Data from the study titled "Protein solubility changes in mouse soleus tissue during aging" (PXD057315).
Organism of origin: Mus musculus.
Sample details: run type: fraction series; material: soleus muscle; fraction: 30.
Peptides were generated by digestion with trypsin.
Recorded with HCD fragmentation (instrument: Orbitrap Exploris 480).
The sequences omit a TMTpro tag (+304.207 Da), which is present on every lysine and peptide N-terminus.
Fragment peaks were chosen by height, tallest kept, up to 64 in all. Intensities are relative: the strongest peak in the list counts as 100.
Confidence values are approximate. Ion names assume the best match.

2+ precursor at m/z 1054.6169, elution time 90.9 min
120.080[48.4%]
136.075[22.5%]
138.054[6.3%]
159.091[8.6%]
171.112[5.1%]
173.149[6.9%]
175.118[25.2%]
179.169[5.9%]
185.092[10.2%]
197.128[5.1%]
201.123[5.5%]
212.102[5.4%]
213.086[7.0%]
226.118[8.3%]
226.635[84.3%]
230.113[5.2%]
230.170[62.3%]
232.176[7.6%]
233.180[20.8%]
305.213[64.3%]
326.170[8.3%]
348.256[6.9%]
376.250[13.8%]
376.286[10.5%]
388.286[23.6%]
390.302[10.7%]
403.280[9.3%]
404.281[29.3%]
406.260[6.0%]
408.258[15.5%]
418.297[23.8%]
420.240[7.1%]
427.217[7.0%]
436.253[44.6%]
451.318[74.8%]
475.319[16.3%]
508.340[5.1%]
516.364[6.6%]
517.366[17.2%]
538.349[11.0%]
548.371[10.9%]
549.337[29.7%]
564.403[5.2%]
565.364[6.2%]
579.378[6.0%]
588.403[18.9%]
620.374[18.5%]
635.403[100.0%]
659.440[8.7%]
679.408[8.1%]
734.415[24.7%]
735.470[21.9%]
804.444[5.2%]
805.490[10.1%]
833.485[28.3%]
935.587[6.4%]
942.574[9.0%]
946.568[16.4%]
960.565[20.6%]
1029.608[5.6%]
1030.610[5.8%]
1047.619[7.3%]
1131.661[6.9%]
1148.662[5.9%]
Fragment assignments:
451.318: y1+ +K
538.349: y2+ +S
635.403: y3+ +P
960.565: y6+ +PLD
436.253: b1+ +M
549.337: b2+ +L
620.374: b3+ +A
734.415: b5+ +GG
833.485: b6+ +V
946.568: b7+ +L
1047.619: b8+ +T
1148.662: b9+ +T
1029.608: b8-H2O+
408.258: a1+
805.490: a6+
326.170: int(PLD)
427.217: int(TPLD)
305.213: tag ion
1030.610: b8-H2O+ iso1
Peptide candidates:
* MLAGGVLTTPLDPSK	99%
Mods: only the fixed ones; Precursor error: -0.7 ppm; Intensity explained: 43%; Bond coverage: 11 of 14; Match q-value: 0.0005; Observed mass: 2107.219 Da; Order taken from the database: P10-D12